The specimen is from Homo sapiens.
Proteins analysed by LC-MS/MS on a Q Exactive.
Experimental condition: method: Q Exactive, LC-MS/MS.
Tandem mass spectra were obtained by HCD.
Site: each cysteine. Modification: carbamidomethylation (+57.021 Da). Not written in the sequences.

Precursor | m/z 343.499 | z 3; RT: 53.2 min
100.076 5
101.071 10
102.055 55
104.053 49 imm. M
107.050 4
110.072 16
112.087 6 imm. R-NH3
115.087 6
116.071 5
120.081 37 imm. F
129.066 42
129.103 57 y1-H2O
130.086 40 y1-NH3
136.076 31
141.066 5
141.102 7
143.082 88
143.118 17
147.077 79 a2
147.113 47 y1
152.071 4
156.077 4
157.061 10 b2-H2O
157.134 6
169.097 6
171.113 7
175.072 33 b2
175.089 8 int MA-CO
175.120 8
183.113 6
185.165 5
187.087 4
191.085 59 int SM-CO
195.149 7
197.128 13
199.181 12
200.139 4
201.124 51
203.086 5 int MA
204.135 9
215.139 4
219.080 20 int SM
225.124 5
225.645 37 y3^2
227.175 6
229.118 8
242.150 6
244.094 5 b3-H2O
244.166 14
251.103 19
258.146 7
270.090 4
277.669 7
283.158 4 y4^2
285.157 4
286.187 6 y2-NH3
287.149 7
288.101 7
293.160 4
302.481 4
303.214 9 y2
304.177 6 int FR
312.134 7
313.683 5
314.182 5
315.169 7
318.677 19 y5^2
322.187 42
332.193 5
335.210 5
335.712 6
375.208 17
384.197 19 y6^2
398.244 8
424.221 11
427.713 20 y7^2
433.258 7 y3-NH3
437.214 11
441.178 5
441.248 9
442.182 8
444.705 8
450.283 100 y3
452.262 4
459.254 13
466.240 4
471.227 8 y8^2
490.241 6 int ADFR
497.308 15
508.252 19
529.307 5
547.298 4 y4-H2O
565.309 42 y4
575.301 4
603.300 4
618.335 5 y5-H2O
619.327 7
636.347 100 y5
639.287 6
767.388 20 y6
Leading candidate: SSSMADFRK (0.99)
Mods: none; Chemical formula: C42H69N13O15S; Bonds covered: 8 of 8; Protein match: NAD-dependent protein deacylase sirtuin-5, mitochondrial (SIRT5, Q9NXA8); Location: 37-45; Organism: Homo sapiens; Precursor neutral mass: 1027.475 Da; Residues whose order the peaks leave open: none